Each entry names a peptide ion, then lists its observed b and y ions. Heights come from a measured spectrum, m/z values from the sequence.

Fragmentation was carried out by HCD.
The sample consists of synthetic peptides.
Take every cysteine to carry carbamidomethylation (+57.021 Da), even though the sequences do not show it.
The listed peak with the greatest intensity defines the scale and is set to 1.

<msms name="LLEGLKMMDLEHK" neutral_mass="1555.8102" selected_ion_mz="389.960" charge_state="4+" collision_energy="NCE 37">
<masses>142.589 147.113 227.175 263.653 284.172 413.214 452.207 516.254 526.298 641.325 772.366 903.406 1031.501</masses>
<heights>0.06 0.30 0.13 0.08 1.00 0.23 0.02 0.10 0.33 0.29 0.33 0.52 0.11</heights>
<annotation>"y2++" "y1" "b2" "y4++" "y2" "y3" "y7++" "y8++" "y4" "y5" "y6" "y7" "y8"</annotation>
</msms>

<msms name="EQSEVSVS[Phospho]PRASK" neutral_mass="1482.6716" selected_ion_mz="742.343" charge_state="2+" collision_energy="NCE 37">
<masses>147.113 234.145 258.108 305.182 345.140 474.183 558.336 911.435 1010.503 1226.578</masses>
<heights>0.07 0.08 0.28 0.07 0.09 0.08 1.00 0.24 0.09 0.11</heights>
<annotation>"y1" "y2" "b2" "y3" "b3" "b4" "y5" "y8" "y9" "y11"</annotation>
</msms>

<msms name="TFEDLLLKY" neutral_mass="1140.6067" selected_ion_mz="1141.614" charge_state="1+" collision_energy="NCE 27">
<masses>249.123 310.176 378.166 423.260 493.193 536.344 606.277 649.428 719.361 764.455 832.445</masses>
<heights>0.15 0.21 0.08 0.17 0.35 0.10 0.68 0.11 1.00 0.07 0.36</heights>
<annotation>"b2" "y2" "b3" "y3" "b4" "y4" "b5" "y5" "b6" "y6" "b7"</annotation>
</msms>

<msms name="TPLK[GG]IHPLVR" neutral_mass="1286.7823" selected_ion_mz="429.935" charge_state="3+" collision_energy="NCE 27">
<masses>175.119 199.108 242.666 274.187 311.195 312.192 367.737 387.271 402.740 484.324 488.806 545.348 554.330 593.875 621.383 734.467 804.473 976.605</masses>
<heights>0.09 0.13 0.53 0.07 0.07 0.02 0.07 0.09 0.07 0.93 0.47 1.00 0.04 0.80 0.24 0.27 0.04 0.07</heights>
<annotation>"y1" "b2" "y4++" "y2" "y5++" "b3" "y6++" "y3" "b6++" "y4" "y7++" "y8++" "b4" "y9++" "y5" "y6" "b6" "y7"</annotation>
</msms>